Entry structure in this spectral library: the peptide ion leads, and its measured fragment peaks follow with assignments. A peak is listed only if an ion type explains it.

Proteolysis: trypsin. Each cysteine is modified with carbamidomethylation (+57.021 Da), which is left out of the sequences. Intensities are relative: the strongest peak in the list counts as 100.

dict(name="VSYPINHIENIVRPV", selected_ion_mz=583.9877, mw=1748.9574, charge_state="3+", mz=[325.1818, 332.1550, 365.1902, 371.2368, 470.3019, 538.8091, 575.3233, 595.8297, 680.3920, 697.4304, 782.4351, 816.9412, 825.9507, 826.4747, 939.5577, 1076.6099, 1190.6687, 1303.7349, 1383.7504, 1400.7905, 1563.8556, 1632.8706], y=[2, 3, 3, 6, 12, 4, 3, 18, 1, 11, 9, 2, 9, 18, 15, 3, 2, 8, 5, 100, 23, 8], assignment=["internal-PIN", "b3-H2O", "internal-INH", "y3", "y4", "y9++", "internal-PINHI", "y10++", "y6-NH3", "y6", "y13++", "b14++", "y14++", "y7", "y8", "y9", "y10", "y11", "y12-NH3", "y12", "y13", "b14"])
Assignment confidence: 0.99

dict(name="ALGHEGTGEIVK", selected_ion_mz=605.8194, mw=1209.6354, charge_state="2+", mz=[351.2114, 359.2612, 379.2046, 508.2423, 513.7592, 545.3214, 597.3187, 646.3576, 666.3150, 703.3898, 723.3420, 832.4359, 852.3872, 965.4611, 969.4878, 1026.5150, 1139.5889, 1210.6306], y=[2, 2, 3, 3, 15, 1, 3, 1, 1, 6, 1, 10, 12, 8, 9, 2, 10, 100], assignment=["a4", "y3", "b4", "b5", "y10++", "y5", "p-NH3++", "y6", "b7", "y7", "b8", "y8", "b9", "b10", "y9", "y10", "y11", "p"])
Assignment confidence: 0.99

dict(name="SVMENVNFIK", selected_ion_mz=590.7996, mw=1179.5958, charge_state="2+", mz=[318.1422, 407.2636, 447.1837, 497.7537, 521.3012, 561.2248, 620.3736, 734.4155, 863.4586, 977.4788, 994.4985], y=[9, 9, 12, 9, 31, 6, 17, 50, 84, 5, 100], assignment=["b3", "y3", "b4", "y8++", "y4", "b5", "y5", "y6", "y7", "y8-NH3", "y8"])
Assignment confidence: 0.99

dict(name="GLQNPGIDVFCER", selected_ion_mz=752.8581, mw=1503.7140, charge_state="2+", mz=[413.2041, 464.1888, 493.2316, 510.2563, 594.7697, 658.8043, 659.2967, 663.3445, 667.8020, 680.3665, 744.3459, 744.8516, 825.3571, 894.4631, 995.4684, 1092.5068, 1206.5659], y=[34, 39, 32, 29, 44, 23, 31, 17, 51, 55, 75, 100, 65, 22, 25, 62, 25], assignment=["b4", "y3", "b5-NH3", "b5", "y10-H2O++", "y11-H2O++", "y11-NH3++", "b7-NH3", "y11++", "b7", "p-NH3++", "p-NH3++ isotope", "y6", "b9", "y8", "y9", "y10"])
Assignment confidence: 0.99

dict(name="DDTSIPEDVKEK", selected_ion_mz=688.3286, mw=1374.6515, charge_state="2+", mz=[276.1569, 314.0925, 332.1034, 401.1240, 404.2469, 419.1342, 441.1967, 455.2085, 503.3139, 504.2231, 514.2076, 532.2208, 569.2875, 611.2596, 630.8174, 679.3221, 698.3310, 747.3813, 826.4252, 844.4372, 957.5263, 1044.5482, 1145.5884, 1375.6498], y=[2, 3, 7, 29, 3, 8, 4, 1, 3, 5, 28, 7, 3, 1, 1, 4, 8, 5, 2, 100, 7, 2, 6, 85], assignment=["y2", "b3-H2O", "b3", "b4-H2O", "y3", "b4", "internal-PEDV", "internal-IPED", "y4", "a5", "b5-H2O", "b5", "internal-PEDVK", "b6-H2O", "y11++", "p-H2O++", "internal-PEDVKE", "y6", "y7-H2O", "y7", "y8", "y9", "y10", "p"])
Assignment confidence: 0.99

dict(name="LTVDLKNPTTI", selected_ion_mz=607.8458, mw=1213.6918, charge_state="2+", mz=[296.1903, 429.2283, 431.2423, 471.2542, 491.7757, 514.3163, 524.2977, 533.2941, 542.3151, 542.8012, 545.2875, 551.3074, 670.3979, 673.3855, 766.4530, 784.4560, 786.4662, 901.4911, 964.5266, 982.5569, 1000.5680, 1101.6218], y=[35, 64, 29, 12, 47, 19, 13, 100, 26, 23, 17, 22, 34, 54, 10, 71, 47, 62, 65, 59, 38, 13], assignment=["b3-H2O", "b4", "y4", "internal-DLKN", "b9++", "a5", "b5-H2O", "b10-H2O++", "b5", "y10-NH3++", "y5", "y10++", "b6", "y6", "b7-H2O", "b7", "y7", "y8", "b9-H2O", "b9", "y9", "y10"])
Assignment confidence: 0.99